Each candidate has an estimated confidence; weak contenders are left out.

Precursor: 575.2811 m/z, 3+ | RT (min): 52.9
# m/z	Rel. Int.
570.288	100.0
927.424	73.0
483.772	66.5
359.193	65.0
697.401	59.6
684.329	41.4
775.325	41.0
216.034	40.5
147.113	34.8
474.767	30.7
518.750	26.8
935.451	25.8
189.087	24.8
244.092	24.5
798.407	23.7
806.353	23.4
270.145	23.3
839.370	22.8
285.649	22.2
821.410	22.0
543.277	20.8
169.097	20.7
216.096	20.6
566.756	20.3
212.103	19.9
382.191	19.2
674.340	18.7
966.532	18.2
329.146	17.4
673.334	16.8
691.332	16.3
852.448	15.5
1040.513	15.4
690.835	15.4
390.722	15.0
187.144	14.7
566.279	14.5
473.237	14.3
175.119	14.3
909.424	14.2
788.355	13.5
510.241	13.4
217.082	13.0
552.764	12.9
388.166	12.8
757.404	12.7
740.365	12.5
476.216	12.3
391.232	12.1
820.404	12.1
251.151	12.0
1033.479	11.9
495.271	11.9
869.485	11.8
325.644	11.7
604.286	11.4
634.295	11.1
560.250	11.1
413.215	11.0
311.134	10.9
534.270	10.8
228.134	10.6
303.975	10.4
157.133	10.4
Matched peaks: y1 = 147.113, y5^2 = 285.649, y3 = 359.193, b3 = 382.191, y4 = 473.237, b4 = 495.271, y5 = 570.288, y6 = 684.329, y13^2 = 740.365, b8-H2O = 909.424, b8 = 927.424, b9 = 1040.513
Likeliest peptide: LMHLTSDELNPNPDK
Assignment confidence: 0.99
Elemental formula: C73H118N20O26S | Matched intensity: 30% | Protein: NudC domain-containing protein 1 (NUDCD1, A0A3Q1N2D0) | Position in protein: 452-466

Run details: Species of origin: Bos taurus. Digestion protease: trypsin. Spectra were acquired by HCD fragmentation; the instrument was Q Exactive.